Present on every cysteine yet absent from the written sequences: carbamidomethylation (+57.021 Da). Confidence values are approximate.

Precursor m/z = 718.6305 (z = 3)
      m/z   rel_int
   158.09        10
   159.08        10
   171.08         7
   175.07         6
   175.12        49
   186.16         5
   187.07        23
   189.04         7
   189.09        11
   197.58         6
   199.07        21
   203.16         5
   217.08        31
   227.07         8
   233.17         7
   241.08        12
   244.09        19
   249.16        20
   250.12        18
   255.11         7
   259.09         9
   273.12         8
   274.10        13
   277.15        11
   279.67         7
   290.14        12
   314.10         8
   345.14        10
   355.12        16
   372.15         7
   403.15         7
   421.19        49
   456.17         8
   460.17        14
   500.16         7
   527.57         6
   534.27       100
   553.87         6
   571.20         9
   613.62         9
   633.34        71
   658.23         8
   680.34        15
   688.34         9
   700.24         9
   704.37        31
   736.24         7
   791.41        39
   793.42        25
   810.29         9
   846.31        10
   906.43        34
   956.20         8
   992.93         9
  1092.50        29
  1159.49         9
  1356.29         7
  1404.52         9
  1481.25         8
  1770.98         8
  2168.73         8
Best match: SEQDQEESEGEDSAVIMDR
Match probability: 99%
Other contenders: none close
Modified residues: none
Formula: C83H132N24O41S
Explained intensity: 68%
Bonds covered: 13 of 18
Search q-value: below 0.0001
Protein: Eukaryotic translation initiation factor 3 subunit C (EIF3C, E6ZH39)
Residues: 532-550
Taxon: Dicentrarchus labrax
Precursor neutral mass: 2152.870 Da
Residues the ladder does not order: S1-E2, Q5-E7, S8-E9, G10-E11
Peak identities: {"158.09": "y1-17", "159.08": "int SA", "175.12": "y1", "187.07": "int EG", "189.09": "a2", "199.07": "b2-18", "217.08": "b2", "241.08": "int EE-18", "244.09": "int QD", "259.09": "int EE", "273.12": "y2-17", "274.10": "int SEG", "290.14": "y2", "345.14": "b3", "372.15": "int QDQ", "403.15": "int ESEG", "421.19": "y3", "460.17": "b4", "534.27": "y4", "571.20": "b5-17", "633.34": "y5", "700.24": "b6-17", "704.37": "y6", "791.41": "y7", "846.31": "b7", "906.43": "y8", "1092.50": "y10"}

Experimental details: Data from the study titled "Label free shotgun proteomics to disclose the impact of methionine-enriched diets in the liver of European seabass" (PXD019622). Sample: Dicentrarchus labrax. The sample: material: liver; time: 85 days of feeding. Protease for the digest: trypsin. Data acquired on Q Exactive.